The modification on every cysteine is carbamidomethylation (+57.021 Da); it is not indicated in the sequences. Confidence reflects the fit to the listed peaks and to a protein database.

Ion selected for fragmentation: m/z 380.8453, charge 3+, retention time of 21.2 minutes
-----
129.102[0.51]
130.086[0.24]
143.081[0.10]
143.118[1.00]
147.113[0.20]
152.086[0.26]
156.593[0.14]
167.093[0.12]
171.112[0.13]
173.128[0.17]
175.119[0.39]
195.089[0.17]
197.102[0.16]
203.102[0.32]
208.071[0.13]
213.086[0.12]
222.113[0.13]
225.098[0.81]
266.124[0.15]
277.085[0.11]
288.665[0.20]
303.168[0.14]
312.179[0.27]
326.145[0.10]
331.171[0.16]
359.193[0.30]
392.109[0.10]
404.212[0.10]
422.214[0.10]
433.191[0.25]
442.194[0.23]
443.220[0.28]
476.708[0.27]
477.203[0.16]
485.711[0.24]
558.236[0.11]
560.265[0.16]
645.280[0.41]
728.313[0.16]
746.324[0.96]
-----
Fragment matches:
y1 175.119
y2 312.179
y2++ 156.593
y3 443.220
y3++ 222.113
y5 645.280
y6 746.324
y7++ 442.194
y8++ 485.711
b2 171.112
y6-H2O 728.313
y7-H2O++ 433.191
y8-H2O++ 476.708
y8-NH3++ 477.203
a2 143.118
internal SH-CO 197.102
internal SH 225.098
internal SHT 326.145
Assignment: AVSHTSDMHR - 0.99
Molecular formula: C45H73N17O16S
Theoretical neutral mass: 1139.5142 Da
Error: -0.1 ppm
Bond coverage: 7 of 9
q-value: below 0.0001
Source protein: Adenylyl cyclase-associated protein 1 (CAP1, Q01518)
Location: 20-29
Species: Homo sapiens
Observed mass: 1139.514 Da
Residues the ladder does not order: A1-V2, S6-D7

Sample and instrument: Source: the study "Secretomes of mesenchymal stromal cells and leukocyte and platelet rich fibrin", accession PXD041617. The sample under study is from Homo sapiens. The sample: material: L-PRF conditioned medium; extract: conditioned medium, 3 kDa ultrafiltration. Proteolytic enzyme: trypsin. MS/MS on LTQ Orbitrap Elite, fragmentation by HCD.